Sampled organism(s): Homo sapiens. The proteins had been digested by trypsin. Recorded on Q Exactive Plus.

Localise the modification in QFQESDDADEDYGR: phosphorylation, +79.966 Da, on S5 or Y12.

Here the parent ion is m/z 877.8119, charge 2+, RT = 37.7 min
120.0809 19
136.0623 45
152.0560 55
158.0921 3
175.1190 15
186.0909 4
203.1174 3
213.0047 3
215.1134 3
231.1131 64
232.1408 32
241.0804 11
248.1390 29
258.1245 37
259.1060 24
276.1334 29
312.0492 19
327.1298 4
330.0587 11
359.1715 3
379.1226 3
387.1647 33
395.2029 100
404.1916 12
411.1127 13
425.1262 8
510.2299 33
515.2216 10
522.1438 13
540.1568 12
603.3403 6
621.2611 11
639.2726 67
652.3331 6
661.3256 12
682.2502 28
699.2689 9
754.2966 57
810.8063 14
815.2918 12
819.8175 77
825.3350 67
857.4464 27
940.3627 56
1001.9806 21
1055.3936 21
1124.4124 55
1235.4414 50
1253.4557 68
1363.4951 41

The modification is on S5: QFQES[Phospho]DDADEDYGR. The modification must be on S5, not on Y12, to fit y_3 at 395.2029, y_5 at 639.2726 and y_7 at 825.3350.

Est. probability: 99%
Explained peaks: 175.1190 -> y_1; 232.1408 -> y_2; 395.2029 -> y_3; 510.2299 -> y_4; 639.2726 -> y_5; 754.2966 -> y_6; 825.3350 -> y_7; 940.3627 -> y_8; 1055.3936 -> y_9; 276.1334 -> b_2; 404.1916 -> b_3; 158.0921 -> y_1-NH3; 215.1134 -> y_2-NH3; 621.2611 -> y_5-H2O; 1124.4124 -> y_10-H3PO4; 1253.4557 -> y_11-H3PO4; 258.1245 -> b_2-H2O; 259.1060 -> b_2-NH3; 387.1647 -> b_3-NH3; 515.2216 -> b_4-H2O; 248.1390 -> a_2; 120.0809 -> imm(F)